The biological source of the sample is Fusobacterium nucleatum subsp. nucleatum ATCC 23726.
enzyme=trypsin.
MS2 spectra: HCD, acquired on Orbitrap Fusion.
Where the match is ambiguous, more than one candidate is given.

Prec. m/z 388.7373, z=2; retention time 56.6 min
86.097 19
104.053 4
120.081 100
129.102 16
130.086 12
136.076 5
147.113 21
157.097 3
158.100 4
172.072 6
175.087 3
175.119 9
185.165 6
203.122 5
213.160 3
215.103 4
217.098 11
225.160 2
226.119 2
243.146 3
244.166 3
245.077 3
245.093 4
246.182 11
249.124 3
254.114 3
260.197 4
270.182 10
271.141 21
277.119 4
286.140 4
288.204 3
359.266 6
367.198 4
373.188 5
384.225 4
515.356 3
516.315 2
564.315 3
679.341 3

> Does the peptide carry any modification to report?
No, none to report.

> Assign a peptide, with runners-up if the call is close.
FNGVLVK
Confidence: 0.98

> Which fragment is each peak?
120.08 (Imm-F), 147.11 (y1), 271.14 (NGV internal), 86.10 (Imm-L/I), 129.10 (y1-H2O), 130.09 (y1-NH3), 246.18 (y2), 270.18 (GVL internal), 185.17 (VL-CO internal), 172.07 (NG internal), 359.27 (y3), 245.09 (b2-NH3), 384.23 (NGVL internal), 157.10 (GV internal), 213.16 (VL internal), 515.36 (y5)

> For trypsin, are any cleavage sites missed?
There are none.

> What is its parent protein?
MORN repeat protein (HMPREF0397_1313, D5RDM8), residues 65 to 71.

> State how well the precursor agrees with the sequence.
The deviation from the calculated m/z of 388.7369 is +1.1 ppm.